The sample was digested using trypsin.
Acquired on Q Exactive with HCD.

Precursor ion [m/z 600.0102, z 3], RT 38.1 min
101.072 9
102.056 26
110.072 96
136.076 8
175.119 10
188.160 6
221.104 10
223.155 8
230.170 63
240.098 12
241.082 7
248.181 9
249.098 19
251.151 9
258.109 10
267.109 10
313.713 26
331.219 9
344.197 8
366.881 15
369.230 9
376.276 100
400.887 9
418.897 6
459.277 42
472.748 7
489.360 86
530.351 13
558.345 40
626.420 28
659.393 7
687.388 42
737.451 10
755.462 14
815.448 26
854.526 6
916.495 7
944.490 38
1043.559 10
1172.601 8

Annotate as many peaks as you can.
101.07 immonium Q, 102.06 immonium E, 110.07 immonium H, 223.16 int. HL-28, 230.17 tag ion, 240.10 int. EQ-18, 249.10 int. EH-18, 251.15 int. HL, 258.11 int. EQ, 267.11 int. EH, 313.71 y_3^2, 331.22 b_1, 369.23 y_4-18^2, 376.28 y_1, 459.28 b_2, 489.36 y_2, 530.35 a_3, 558.35 b_3, 626.42 y_3, 659.39 a_4, 687.39 b_4, 737.45 y_4-18, 755.46 y_4, 815.45 b_5, 854.53 y_5, 916.50 a_6, 944.49 b_6, 1043.56 b_7, 1172.60 b_8

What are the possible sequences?
(tmt)-TQVEQEVEHLK(tmt) [high]

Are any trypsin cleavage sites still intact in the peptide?
Zero missed sites.

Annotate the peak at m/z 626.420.
You are looking at y_3 at m/z 626.420, which corresponds to the last 3 residues (HLK), charge 1+.